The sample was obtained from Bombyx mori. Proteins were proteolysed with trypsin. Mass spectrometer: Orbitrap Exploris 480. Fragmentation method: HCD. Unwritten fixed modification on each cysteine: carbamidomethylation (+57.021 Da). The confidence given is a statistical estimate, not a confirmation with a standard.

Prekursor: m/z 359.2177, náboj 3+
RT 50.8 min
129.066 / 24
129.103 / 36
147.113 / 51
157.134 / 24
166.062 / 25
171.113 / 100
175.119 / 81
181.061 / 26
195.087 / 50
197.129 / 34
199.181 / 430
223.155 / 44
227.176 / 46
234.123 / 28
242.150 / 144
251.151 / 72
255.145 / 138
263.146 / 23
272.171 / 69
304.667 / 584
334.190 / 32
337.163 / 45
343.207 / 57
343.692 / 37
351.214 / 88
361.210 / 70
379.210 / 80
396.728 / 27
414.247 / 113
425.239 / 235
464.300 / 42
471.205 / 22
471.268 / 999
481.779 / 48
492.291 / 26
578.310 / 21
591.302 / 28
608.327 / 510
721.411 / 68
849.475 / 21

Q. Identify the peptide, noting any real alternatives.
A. {"LLGALHGAAPR": "99%"}

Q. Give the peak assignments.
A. 471.268 is y5, 304.667 is y6^2, 608.327 is y6, 199.181 is a2, 425.239 is y9^2, 242.150 is int LGA, 255.145 is y2-NH3, 414.247 is y4, 171.113 is int LG, 175.119 is y1, 379.210 is int GALH, 251.151 is int LH, 361.210 is y7^2, 272.171 is y2, 721.411 is y7, 343.207 is y3, 195.087 is int HG, 481.779 is y10^2, 227.176 is b2, 337.163 is int HGAA, 223.155 is int LH-CO, 591.302 is y6-NH3, 396.728 is y8^2, 129.066 is int GA, 849.475 is y9

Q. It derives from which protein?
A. Ubiquitin carboxyl-terminal hydrolase (A0A8R2R0M3), residues 190 to 200; the same sequence is also encoded elsewhere (other genes: 1).